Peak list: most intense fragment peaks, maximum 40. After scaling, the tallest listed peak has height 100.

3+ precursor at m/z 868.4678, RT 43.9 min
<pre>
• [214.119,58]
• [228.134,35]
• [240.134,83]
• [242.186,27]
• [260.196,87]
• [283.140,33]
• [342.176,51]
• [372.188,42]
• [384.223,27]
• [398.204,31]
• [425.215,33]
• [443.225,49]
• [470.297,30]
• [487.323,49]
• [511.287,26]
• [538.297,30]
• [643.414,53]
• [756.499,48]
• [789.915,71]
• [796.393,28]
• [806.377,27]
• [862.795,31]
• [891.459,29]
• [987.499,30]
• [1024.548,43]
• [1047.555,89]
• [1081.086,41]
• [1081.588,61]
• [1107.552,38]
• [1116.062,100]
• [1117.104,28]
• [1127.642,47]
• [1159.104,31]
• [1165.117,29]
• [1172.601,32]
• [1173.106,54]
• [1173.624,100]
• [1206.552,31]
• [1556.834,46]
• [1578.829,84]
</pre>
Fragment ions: -
Peptide: none found

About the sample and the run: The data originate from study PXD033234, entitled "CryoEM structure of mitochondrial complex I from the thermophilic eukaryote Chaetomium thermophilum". Sample organism: Thermochaetoides thermophila. The sample was digested using trypsin. Fragmentation by HCD; spectra measured on Orbitrap Fusion Lumos.